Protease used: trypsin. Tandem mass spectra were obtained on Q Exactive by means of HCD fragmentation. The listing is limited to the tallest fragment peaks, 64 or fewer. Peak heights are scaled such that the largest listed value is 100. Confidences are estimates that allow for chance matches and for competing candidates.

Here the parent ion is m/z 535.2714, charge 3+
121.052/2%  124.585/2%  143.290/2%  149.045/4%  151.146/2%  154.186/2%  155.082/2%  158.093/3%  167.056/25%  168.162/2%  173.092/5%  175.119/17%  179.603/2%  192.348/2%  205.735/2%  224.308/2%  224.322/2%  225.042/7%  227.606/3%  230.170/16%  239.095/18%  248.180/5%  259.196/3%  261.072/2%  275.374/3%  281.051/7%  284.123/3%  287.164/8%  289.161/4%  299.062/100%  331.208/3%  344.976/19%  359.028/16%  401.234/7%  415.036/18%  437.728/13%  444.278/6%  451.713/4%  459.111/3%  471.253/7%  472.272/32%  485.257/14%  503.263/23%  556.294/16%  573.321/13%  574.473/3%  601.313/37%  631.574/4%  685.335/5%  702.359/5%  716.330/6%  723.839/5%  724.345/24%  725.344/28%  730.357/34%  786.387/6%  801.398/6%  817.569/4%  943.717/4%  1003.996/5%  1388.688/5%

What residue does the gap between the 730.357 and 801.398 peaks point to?
The distance between the peaks is 71.041, which fits the residue mass of alanine (A), 71.037.

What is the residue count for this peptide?
The peptide is 15 residues long.

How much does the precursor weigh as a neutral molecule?
That works out to 1602.792 Da: (m/z − 1.00728) × 3.

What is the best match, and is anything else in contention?
[TMT6plex]-GGGAEEATEAGRGGR (high)

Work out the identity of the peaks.
m/z 175.12: y(1)
m/z 289.16: y(3)
m/z 573.32: y(6)
m/z 287.16: y(6)++
m/z 702.36: y(7)
m/z 437.73: y(9)++
m/z 401.23: b(3)
m/z 472.27: b(4)
m/z 601.31: b(5)
m/z 730.36: b(6)
m/z 801.40: b(7)
m/z 158.09: y(1)-NH3
m/z 485.26: y(5)-NH3
m/z 556.29: y(6)-NH3
m/z 685.34: y(7)-NH3
m/z 786.39: y(8)-NH3
m/z 259.20: a(1)
m/z 444.28: a(4)
m/z 230.17: tag ion

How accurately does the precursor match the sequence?
Since the calculated m/z is 535.2710, the error works out to +0.7 ppm.

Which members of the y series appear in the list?
y1, y3, y6, y7 and y9.